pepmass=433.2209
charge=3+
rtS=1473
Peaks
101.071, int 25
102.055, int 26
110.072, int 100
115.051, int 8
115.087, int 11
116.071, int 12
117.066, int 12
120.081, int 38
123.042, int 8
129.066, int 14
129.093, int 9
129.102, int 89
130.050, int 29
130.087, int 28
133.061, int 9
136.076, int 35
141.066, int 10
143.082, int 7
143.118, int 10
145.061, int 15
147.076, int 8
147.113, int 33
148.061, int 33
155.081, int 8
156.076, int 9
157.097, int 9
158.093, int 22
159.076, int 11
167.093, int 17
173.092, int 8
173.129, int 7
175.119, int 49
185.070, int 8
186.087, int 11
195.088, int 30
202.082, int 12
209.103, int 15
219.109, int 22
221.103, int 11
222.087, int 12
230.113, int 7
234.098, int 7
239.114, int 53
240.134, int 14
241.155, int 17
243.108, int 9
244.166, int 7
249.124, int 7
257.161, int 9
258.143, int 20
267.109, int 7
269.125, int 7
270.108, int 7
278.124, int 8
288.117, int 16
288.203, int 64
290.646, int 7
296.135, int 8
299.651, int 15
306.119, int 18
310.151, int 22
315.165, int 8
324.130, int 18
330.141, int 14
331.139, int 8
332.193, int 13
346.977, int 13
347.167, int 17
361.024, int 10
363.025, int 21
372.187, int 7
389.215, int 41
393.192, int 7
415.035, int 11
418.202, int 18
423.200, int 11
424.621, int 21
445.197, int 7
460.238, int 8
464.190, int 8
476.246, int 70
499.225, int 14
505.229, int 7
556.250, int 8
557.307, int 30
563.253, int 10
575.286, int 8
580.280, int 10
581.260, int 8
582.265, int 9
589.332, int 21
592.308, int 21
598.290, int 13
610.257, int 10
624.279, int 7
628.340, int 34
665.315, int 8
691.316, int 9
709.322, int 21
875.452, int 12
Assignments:
147.113  y1
332.193  y3
389.215  y4
476.246  y5
589.332  y6
875.452  y9
157.097  b2
423.200  b4
709.322  b7
130.087  y1-NH3
257.161  y2-H2O
315.165  y3-NH3
372.187  y4-NH3
230.113  y5-NH3(2+)
563.253  b6-H2O
691.316  b7-H2O
129.102  a2
258.143  a3
202.082  internal SGG
243.108  internal GGQ
278.124  internal HGT-H2O
296.135  internal HGT
306.119  internal GEH-H2O
324.130  internal GEH
330.141  internal SGGQ
101.071  imm Q
102.055  imm E
110.072  imm H
Possible sequences:
* VGEHGTQLSGGQK, probability 99%
Modified residues: none
Monoisotopic mass: 1296.6422 Da
Share of listed intensity explained: 37%
Bonds covered: 7 of 12

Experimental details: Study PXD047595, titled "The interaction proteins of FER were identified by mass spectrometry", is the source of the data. Taxonomy: Arabidopsis thaliana. Recorded for this sample: genotype: FER-GFP transgenic; treatment: FER-GFP pull-down. The enzyme used for digestion was trypsin. Instrument: Q Exactive Plus, HCD.